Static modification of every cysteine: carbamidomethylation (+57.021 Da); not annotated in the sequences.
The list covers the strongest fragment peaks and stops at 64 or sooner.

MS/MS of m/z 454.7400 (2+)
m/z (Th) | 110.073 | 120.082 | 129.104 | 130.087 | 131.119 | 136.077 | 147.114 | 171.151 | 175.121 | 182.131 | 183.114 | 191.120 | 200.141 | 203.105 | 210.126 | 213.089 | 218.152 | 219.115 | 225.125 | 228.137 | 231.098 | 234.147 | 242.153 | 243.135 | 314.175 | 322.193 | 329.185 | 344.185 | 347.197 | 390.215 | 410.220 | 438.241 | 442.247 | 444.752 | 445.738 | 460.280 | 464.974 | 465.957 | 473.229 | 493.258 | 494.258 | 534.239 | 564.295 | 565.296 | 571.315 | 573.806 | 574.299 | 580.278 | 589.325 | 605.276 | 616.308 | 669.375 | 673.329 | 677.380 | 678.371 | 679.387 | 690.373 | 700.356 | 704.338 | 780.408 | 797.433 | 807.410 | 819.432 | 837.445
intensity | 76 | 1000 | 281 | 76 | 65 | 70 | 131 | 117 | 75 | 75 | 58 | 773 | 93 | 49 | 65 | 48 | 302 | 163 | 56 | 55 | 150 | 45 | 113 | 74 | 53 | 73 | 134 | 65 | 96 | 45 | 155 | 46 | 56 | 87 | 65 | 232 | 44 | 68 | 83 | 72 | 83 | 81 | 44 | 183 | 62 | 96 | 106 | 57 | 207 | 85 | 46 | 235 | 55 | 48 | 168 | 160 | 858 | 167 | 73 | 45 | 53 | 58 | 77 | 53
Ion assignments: {"y1": 147.114, "y2": 218.152, "y3": 347.197, "y4": 460.280, "y5": 589.325, "y6": 690.373, "y7": 837.445, "b2": 219.115, "y1-H2O": 129.104, "y1-NH3": 130.087, "y2-H2O": 200.141, "y3-H2O": 329.185, "y5-H2O": 571.315, "y7-H2O": 819.432, "y7-H2O++": 410.220, "b6-H2O": 673.329, "a2": 191.120, "precursor-H2O++": 445.738, "TE-CO internal": 203.105, "TE-H2O internal": 213.089, "EL-H2O internal": 225.125, "TE internal": 231.098, "EL internal": 243.135, "LQ(deam)A internal": 314.175, "TEL internal": 344.185, "TELQ(deam) internal": 473.229, "F immonium": 120.082}
Assignment: AFTELQ(deam)AK, strong, 90%
Formula: C41H65N9O14 | Calculated monoisotopic mass: 907.4651 Da | Explained intensity: 64% | From protein: Prefoldin subunit 1 (PFDN1, O60925) | Location: 12-19 | Protein's organism: Homo sapiens

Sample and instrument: Organism(s): Homo sapiens. Digested with trypsin. These are HCD spectra.